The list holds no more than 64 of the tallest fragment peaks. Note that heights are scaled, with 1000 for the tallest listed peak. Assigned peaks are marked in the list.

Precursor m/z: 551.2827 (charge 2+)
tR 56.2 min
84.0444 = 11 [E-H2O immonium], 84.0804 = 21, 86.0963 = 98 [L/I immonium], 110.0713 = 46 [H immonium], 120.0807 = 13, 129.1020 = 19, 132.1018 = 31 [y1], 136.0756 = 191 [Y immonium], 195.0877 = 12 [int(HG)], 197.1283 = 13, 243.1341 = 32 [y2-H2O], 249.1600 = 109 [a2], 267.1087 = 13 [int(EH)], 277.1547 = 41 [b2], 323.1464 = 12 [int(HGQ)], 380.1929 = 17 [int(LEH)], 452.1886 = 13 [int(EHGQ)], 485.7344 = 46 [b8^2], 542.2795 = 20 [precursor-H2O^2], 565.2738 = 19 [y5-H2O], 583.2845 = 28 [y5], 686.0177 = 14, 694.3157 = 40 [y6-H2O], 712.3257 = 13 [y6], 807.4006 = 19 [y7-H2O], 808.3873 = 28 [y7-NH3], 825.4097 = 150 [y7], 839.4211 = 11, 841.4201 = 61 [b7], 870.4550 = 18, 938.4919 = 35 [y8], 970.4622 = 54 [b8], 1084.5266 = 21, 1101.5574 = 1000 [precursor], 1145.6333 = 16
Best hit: YLLEHGQEL, very high, 99%
Modified residues: none; Elemental formula: C50H76N12O16; Precursor error: +0.6 ppm; Matched intensity: 94%; Cleavages seen: 6 of 8; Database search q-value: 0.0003; Protein: Zinc finger protein 599 (ZNF599, Q96NL3); Taxon: Homo sapiens; Observed mass: 1100.551 Da; Order taken from the database: H5-Q7

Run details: The sample was obtained from Homo sapiens. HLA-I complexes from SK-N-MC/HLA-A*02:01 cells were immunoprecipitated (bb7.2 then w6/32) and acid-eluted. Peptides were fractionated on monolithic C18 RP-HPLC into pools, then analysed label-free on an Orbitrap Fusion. Which protease was used? None; the peptides were measured undigested. These spectra were measured on Orbitrap Fusion.